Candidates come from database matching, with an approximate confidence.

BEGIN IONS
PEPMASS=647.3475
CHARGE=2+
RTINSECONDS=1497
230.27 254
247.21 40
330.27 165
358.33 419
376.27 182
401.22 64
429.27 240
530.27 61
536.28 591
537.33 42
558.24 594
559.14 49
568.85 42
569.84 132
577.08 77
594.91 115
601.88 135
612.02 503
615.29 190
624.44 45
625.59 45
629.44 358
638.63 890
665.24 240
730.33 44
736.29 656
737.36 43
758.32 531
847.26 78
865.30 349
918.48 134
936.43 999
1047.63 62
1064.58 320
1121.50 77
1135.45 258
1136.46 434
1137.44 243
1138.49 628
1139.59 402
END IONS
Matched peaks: 376.27 is y_1 +K(tmt); 536.28 is y_2 +C(cam); 665.24 is y_3 +E; 736.29 is y_4 +A; 865.30 is y_5 +E; 936.43 is y_6 +A; 429.27 is b_2 +(tmt)-QA; 558.24 is b_3 +E; 629.44 is b_4 +A; 758.32 is b_5 +E; 918.48 is b_6 +C(cam); 847.26 is y_5-H2O; 330.27 is a_1; 401.22 is a_2; 530.27 is a_3; 730.33 is a_5; 358.33 is b_1 or y_1-H2O; 638.63 is parent-H2O++; 537.33 is y_2 13C; 559.14 is b_3 13C; 737.36 is y_4 13C
First choice: (tmt)-QAEAEC(cam)K(tmt)
Conf.: 0.99
Other contenders: none found
Modifications: a TMT 6/10/11-plex tag on the N-terminus, carbamidomethylation on C6 and a TMT 6/10/11-plex tag on K7
Elemental formula: C48[13C]8H94N12[15N]2O18S
Cleavages seen: 6 of 6
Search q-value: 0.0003
Organism: Mus musculus

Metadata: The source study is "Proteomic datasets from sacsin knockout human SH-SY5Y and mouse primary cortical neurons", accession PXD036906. The sample comes from Mus musculus. Digestion: trypsin. Fragmentation technique: CID. Fragment masses are of low resolution, good to about 0.5 m/z.